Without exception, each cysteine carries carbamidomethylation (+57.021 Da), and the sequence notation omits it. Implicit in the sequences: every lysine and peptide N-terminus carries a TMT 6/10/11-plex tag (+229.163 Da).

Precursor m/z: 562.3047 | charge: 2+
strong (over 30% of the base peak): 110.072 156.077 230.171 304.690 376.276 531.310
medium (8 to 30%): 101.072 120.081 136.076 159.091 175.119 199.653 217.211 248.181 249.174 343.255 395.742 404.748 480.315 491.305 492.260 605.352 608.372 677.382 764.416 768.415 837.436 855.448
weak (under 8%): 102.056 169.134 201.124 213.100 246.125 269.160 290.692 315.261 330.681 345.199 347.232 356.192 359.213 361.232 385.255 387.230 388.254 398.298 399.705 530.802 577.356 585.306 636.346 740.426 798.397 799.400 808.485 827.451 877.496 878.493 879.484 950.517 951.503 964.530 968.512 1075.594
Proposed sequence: DFIYSLH
Est. probability: 98%
Formula: C51[13C]4H79N10[15N]O14
Monoisotopic mass: 1122.5913 Da
Precursor mass error: +3.2 ppm
Share of listed intensity explained: 41%
Cleavages seen: 6 of 6
Protein match: RGD1563224 protein (Tmem65, A1L1L9)
Neutral mass: 1122.595 Da
Order taken from the database: none
Peak annotations: 110.072 is immonium H, 120.081 is immonium F, 136.076 is immonium Y, 156.077 is y1, 230.171 is whole tag, 269.160 is y2, 345.199 is b1, 356.192 is y3, 492.260 is b2, 577.356 is a3, 605.352 is b3, 768.415 is b4, 827.451 is a5, 837.436 is b5-H2O, 855.448 is b5, 950.517 is b6-H2O

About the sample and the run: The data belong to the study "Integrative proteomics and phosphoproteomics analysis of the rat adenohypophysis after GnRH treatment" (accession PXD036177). The sample was prepared from Rattus norvegicus. Sample details: material: adenohypophysis; multiplexed conditions: negative control and GnRH (gonadorelin) treated. Protein digestion was performed with trypsin. Acquisition: HCD on Q Exactive HF.